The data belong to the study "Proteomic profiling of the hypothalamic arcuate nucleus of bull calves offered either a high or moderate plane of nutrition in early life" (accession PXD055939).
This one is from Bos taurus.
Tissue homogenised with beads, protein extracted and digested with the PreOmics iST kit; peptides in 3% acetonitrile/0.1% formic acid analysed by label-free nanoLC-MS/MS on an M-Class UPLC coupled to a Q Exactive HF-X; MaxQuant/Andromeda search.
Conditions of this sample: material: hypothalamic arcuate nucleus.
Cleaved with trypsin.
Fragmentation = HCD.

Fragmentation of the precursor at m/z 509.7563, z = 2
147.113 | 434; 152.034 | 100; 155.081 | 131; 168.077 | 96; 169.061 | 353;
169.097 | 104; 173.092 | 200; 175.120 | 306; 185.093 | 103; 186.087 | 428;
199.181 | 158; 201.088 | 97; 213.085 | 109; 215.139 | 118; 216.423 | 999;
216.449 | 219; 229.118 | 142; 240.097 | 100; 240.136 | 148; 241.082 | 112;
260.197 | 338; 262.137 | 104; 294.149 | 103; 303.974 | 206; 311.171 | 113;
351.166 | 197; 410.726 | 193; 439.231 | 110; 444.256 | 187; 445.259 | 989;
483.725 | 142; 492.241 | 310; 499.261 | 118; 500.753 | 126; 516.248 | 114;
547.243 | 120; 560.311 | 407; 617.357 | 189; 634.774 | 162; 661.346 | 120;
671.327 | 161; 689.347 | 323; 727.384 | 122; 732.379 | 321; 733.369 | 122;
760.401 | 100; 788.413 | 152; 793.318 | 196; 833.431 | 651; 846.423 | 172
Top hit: GQTDEEVLK [99%]
PTMs: none; Elemental formula: C42H71N11O18; Precursor mass error: +0.2 ppm; Cleavages seen: 5 of 8; Protein's organism: Bos taurus; Observed mass: 1017.498 Da; Order not shown by the fragments: G1-Q2, E5-V7
Matched peaks:
147.113 | 434 (y1); 152.034 | 100 (n/a); 155.081 | 131 (n/a); 168.077 | 96 (b2-H2O); 169.061 | 353 (b2-NH3);
169.097 | 104 (n/a); 173.092 | 200 (n/a); 175.120 | 306 (n/a); 185.093 | 103 (n/a); 186.087 | 428 (b2);
199.181 | 158 (n/a); 201.088 | 97 (n/a); 213.085 | 109 (n/a); 215.139 | 118 (n/a); 216.423 | 999 (n/a);
216.449 | 219 (n/a); 229.118 | 142 (n/a); 240.097 | 100 (n/a); 240.136 | 148 (n/a); 241.082 | 112 (n/a);
260.197 | 338 (y2); 262.137 | 104 (n/a); 294.149 | 103 (n/a); 303.974 | 206 (n/a); 311.171 | 113 (n/a);
351.166 | 197 (n/a); 410.726 | 193 (n/a); 439.231 | 110 (n/a); 444.256 | 187 (n/a); 445.259 | 989 (n/a);
483.725 | 142 (n/a); 492.241 | 310 (n/a); 499.261 | 118 (n/a); 500.753 | 126 (p-H2O++); 516.248 | 114 (n/a);
547.243 | 120 (n/a); 560.311 | 407 (n/a); 617.357 | 189 (y5); 634.774 | 162 (n/a); 661.346 | 120 (n/a);
671.327 | 161 (n/a); 689.347 | 323 (n/a); 727.384 | 122 (n/a); 732.379 | 321 (y6); 733.369 | 122 (n/a);
760.401 | 100 (n/a); 788.413 | 152 (n/a); 793.318 | 196 (n/a); 833.431 | 651 (y7); 846.423 | 172 (n/a)